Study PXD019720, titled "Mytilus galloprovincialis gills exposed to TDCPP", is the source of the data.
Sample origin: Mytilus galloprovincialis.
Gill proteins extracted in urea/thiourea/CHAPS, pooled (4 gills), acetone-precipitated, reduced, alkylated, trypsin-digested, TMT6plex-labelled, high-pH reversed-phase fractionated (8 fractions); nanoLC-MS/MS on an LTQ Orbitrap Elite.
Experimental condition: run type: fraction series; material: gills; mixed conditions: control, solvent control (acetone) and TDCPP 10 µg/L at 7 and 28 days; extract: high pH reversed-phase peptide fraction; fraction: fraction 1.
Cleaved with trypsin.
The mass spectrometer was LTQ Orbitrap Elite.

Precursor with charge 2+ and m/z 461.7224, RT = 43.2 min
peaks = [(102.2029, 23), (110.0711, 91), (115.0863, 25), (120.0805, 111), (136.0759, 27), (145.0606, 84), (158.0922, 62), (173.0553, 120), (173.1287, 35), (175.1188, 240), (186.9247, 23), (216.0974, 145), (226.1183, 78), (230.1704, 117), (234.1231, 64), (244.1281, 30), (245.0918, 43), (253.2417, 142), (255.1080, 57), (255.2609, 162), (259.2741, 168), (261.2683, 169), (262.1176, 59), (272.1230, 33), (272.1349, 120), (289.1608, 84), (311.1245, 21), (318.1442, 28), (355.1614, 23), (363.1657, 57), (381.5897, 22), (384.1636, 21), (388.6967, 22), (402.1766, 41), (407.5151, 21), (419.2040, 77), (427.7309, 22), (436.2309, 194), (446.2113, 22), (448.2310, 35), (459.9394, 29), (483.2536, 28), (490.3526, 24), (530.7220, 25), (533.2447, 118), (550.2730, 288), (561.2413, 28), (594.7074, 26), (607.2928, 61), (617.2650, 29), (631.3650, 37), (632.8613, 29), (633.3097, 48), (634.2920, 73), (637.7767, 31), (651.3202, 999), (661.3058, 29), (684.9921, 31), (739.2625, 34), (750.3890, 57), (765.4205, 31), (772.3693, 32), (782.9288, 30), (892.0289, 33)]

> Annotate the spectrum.
175.12 -> y1, 289.16 -> y2, 436.23 -> y3, 550.27 -> y4, 651.32 -> y5, 750.39 -> y6, 173.06 -> b2, 272.12 -> b3, 158.09 -> y1-NH3, 272.13 -> y2-NH3, 419.20 -> y3-NH3, 533.24 -> y4-NH3, 633.31 -> y5-H2O, 355.16 -> b4-H2O, 145.06 -> a2, 244.13 -> a3, 216.10 -> int. TN, 234.12 -> int. NF-CO, 262.12 -> int. NF, 363.17 -> int. TNF, 120.08 -> F immonium

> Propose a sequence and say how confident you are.
DGVTNFNR
Match confidence: firm